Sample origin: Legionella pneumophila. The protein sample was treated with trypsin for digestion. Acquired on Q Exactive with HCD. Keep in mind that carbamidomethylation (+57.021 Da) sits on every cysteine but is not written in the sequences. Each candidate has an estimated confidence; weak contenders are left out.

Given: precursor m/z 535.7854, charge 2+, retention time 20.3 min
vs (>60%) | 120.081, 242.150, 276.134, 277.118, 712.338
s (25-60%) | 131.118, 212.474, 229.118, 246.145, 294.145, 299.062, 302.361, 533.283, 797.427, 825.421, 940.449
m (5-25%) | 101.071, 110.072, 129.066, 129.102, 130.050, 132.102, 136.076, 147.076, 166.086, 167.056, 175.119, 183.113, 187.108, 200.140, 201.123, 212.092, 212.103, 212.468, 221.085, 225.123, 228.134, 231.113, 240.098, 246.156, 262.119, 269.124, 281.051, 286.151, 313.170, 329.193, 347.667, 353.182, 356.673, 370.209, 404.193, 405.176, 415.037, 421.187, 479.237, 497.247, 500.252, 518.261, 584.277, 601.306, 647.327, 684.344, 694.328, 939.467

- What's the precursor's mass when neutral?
  It is 1069.556 Da, since (m/z − 1.00728) × 2 gives that value.

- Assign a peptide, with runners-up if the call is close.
  1) ERPNSQINL, firm, 99%

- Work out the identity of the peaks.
  132.102: y1, 246.145: y2, 286.151: b2, 497.247: b4, 584.277: b5, 712.338: b6, 356.673: b6^2+, 825.421: b7, 939.467: b8, 228.134: y2-18, 229.118: y2-17, 269.124: b2-17, 479.237: b4-18, 694.328: b6-18, 347.667: b6-18^2+, 684.344: a6, 797.427: a7, 101.071: imm Q

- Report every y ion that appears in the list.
  y1 and y2.

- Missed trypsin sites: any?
  Zero.

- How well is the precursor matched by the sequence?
  Calc. m/z 535.7831, error +4.3 ppm.